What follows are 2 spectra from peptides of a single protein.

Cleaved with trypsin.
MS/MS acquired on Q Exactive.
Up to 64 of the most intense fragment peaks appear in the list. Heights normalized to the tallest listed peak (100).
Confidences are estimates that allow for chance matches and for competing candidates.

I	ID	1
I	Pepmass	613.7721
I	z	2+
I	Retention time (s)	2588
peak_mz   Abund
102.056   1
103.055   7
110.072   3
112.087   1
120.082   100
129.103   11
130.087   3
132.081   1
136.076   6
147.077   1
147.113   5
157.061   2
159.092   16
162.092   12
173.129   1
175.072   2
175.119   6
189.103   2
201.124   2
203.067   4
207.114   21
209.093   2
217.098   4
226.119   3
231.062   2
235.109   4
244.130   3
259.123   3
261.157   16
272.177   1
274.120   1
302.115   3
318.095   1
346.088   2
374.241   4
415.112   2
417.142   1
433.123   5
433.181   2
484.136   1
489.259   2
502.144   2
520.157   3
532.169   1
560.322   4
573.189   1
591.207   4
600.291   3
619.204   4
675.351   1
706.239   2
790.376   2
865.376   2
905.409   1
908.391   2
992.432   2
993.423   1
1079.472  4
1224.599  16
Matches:
  FSSDDDWINK (99%)
Ions assigned: 120.082 imm(F); 129.103 y(1)-H2O; 130.087 y(1)-NH3; 147.077 SS-CO internal; 147.113 y(1); 157.061 SS-H2O internal; 159.092 imm(W); 175.072 SS internal; 203.067 SD internal; 207.114 a(2); 217.098 b(2)-H2O; 231.062 DD internal; 235.109 b(2); 244.130 y(2)-NH3; 261.157 y(2); 274.120 DW-CO internal; 302.115 DW internal; 318.095 SDD internal; 346.088 DDD internal; 374.241 y(3); 417.142 DDW internal; 433.123 SDDD internal; 532.169 DDDW internal; 560.322 y(4); 675.351 y(5); 790.376 y(6); 905.409 y(7); 992.432 y(8); 1079.472 y(9)

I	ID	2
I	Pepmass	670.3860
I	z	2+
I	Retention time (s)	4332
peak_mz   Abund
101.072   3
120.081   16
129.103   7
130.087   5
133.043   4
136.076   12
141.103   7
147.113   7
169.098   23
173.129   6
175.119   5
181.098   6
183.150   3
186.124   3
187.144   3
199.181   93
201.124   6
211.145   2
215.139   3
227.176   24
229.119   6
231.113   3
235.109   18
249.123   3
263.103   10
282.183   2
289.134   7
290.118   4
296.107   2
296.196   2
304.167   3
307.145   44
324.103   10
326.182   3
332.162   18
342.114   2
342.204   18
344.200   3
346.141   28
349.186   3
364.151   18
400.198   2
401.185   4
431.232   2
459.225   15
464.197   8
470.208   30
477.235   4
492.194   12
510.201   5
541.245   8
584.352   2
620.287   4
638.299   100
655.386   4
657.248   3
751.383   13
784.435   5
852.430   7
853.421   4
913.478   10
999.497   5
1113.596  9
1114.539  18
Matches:
  LLSLEEALQPAR (99%)
Ions assigned: 101.072 imm(Q); 175.119 y(1); 199.181 a(2); 227.176 b(2); 296.196 b(3)-H2O; 326.182 y(3)-NH3; 584.352 y(5); 655.386 y(6); 784.435 y(7); 913.478 y(8); 1113.596 y(10)
Likely also present: IIDFTLPAYC[Carbamidomethyl]K/2 at m/z 670.85, with 147.113 y(1); 307.145 y(2); 342.204 b(3); 470.208 y(3); 541.245 y(4); 638.299 y(5); 751.383 y(6); 852.430 y(7); 999.497 y(8)

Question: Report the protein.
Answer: Deacetylase PdaC domain-containing protein (HMPREF9195_01184, A0AA87NS56, Treponema medium).

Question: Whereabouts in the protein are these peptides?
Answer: LLSLEEALQPAR (135-146), FSSDDDWINK (170-179).

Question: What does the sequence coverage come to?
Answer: 22 out of 225 residues (10%).